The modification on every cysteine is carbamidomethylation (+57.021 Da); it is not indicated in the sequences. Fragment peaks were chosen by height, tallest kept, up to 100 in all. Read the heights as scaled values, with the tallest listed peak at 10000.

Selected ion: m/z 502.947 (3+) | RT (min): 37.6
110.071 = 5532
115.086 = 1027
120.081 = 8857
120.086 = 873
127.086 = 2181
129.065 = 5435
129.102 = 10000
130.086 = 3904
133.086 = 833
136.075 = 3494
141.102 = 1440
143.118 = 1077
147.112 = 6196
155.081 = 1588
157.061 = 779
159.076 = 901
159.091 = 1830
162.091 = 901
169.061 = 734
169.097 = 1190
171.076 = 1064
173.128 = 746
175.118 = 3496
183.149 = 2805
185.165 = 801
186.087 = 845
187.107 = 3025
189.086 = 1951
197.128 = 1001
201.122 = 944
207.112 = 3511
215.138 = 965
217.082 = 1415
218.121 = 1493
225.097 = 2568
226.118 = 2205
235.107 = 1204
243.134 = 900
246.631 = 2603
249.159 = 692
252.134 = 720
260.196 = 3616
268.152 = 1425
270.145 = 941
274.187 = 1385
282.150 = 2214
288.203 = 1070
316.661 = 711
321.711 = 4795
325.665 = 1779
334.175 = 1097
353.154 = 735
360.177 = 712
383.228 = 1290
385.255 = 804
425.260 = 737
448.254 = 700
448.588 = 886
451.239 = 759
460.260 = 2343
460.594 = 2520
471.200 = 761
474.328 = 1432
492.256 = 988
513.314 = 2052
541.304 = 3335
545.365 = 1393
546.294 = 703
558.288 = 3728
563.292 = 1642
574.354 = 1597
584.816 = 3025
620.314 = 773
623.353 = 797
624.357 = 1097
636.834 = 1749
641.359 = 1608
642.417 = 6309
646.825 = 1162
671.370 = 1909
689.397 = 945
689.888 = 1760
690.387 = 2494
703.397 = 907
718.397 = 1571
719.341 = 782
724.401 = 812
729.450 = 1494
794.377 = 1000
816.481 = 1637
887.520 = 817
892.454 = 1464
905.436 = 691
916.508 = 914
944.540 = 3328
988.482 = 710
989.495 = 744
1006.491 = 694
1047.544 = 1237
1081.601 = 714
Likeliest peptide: AGPISHGASSPATLLK (prob. 99%)
Mods: none
Elemental formula: C66H111N19O21
Calculated mass: 1505.8202 Da
Neutral mass: 1505.819 Da
Fragment ions:
110.071,immonium H
129.065,b2
129.102,y1-18
130.086,y1-17
147.112,y1
226.118,b3
252.134,PAT-18 internal
260.196,y2
270.145,PAT internal
282.150,b6^2
321.711,y6^2
353.154,SHGA internal
383.228,PATL internal
460.260,y14^3
460.594,y14^3 isotope
474.328,y4
492.256,PISHG internal
541.304,y11^2
545.365,y5
563.292,b6
584.816,y12^2
620.314,b7
641.359,y13^2
642.417,y6
689.888,y14^2
690.387,y14^2 isotope
718.397,y15^2
729.450,y7
816.481,y8
887.520,y9
944.540,y10
1081.601,y11

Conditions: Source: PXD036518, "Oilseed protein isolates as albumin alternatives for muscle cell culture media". The sample was digested using trypsin. Spectra were acquired by HCD fragmentation; the instrument was Orbitrap Exploris 480.